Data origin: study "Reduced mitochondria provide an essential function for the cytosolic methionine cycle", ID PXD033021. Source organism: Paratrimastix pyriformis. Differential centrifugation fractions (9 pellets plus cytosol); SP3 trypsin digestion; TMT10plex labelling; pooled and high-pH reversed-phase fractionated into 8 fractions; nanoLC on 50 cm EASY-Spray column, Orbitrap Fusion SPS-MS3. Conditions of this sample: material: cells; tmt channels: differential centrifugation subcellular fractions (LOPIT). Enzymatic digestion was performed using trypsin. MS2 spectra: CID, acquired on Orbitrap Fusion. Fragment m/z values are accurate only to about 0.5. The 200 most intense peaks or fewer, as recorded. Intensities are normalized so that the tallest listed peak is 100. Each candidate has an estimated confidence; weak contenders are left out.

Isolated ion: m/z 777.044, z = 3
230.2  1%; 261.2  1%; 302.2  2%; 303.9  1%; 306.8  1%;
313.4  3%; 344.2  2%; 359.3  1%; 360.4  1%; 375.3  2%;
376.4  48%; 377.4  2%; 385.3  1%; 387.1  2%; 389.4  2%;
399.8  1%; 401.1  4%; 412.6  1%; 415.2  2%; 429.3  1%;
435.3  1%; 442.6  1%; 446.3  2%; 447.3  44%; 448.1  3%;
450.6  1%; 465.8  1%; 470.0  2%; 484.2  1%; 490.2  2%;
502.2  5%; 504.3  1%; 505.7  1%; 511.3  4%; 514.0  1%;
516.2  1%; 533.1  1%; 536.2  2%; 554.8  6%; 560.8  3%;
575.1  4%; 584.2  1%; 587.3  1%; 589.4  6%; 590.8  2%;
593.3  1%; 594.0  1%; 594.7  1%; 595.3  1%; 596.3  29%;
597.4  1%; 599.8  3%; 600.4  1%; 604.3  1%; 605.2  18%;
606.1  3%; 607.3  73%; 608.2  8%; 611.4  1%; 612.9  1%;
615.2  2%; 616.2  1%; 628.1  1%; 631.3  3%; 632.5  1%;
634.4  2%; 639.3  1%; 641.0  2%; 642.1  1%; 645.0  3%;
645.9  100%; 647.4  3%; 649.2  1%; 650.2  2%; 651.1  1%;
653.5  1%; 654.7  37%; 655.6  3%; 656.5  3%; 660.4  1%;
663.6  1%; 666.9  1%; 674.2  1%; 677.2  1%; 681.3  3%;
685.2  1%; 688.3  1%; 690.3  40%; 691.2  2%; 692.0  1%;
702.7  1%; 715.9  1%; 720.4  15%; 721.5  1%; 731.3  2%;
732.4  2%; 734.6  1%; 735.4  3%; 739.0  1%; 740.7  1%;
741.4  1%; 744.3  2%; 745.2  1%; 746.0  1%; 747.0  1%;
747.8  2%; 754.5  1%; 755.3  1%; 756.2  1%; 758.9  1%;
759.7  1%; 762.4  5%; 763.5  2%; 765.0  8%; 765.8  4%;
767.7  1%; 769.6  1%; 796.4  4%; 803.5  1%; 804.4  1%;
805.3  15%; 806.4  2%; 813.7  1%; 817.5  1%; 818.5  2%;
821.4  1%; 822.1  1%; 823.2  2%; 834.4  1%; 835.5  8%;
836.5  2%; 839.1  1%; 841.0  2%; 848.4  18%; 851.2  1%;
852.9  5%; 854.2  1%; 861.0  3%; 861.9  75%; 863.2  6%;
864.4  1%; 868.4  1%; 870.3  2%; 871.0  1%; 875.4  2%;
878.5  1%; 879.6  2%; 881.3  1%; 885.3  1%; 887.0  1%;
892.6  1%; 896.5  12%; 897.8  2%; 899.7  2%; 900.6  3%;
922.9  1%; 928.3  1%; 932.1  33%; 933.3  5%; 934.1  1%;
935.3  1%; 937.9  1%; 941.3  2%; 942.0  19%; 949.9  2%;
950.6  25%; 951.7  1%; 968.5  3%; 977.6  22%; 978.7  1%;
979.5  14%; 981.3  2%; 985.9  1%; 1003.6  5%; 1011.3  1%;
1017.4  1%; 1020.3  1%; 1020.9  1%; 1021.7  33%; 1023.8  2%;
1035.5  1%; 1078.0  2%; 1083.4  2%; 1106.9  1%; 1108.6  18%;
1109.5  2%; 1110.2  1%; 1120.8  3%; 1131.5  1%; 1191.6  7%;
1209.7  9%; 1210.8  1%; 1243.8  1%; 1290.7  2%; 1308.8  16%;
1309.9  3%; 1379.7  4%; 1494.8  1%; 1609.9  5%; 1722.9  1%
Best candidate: [+229.1629]-EC[+57.0215]DTLMETVADDLC[+57.0215]AK[+229.1629]
Estimated confidence: 99%
Could also be: none in contention
Mods: a TMT 6/10/11-plex tag on the N-terminus, carbamidomethylation on C2, carbamidomethylation on C14 and a TMT 6/10/11-plex tag on K16 | Molecular formula: C90[13C]8H163N21[15N]2O35S3 | Theoretical neutral mass: 2328.1053 Da | Explained intensity: 69% | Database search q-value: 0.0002 | Protein match: Phosphoenolpyruvate synthase (PAPYR_1266, A0ABQ8UWG6) | Protein positions: 506-521 | Precursor neutral mass: 2328.110 Da
Ion assignments: 376.4 is y1, 377.4 is y1 iso1, 447.3 is y2, 448.1 is y2 iso1, 589.4 is y3-H2O, 596.3 is b8-H2O++, 605.2 is b8++, 607.3 is y3, 608.2 is y3 iso1, 645.9 is b9-H2O++, 654.7 is b9++, 690.3 is b10++, 720.4 is y4, 721.5 is y4 iso1, 735.4 is b4, 805.3 is b12++, 818.5 is y5-NH3, 835.5 is y5, 836.5 is y5 iso1, 848.4 is b5, 861.9 is b13++, 942.0 is b14++, 950.6 is y6, 951.7 is y6 iso1, 968.5 is b15-H2O++, 979.5 is b6, 1003.6 is y7-H2O, 1021.7 is y7, 1108.6 is b7, 1109.5 is b7 iso1, 1120.8 is y8, 1191.6 is b8-H2O, 1209.7 is b8, 1210.8 is b8 iso1, 1290.7 is b9-H2O, 1308.8 is b9, 1309.9 is b9 iso1, 1379.7 is b10, 1609.9 is b12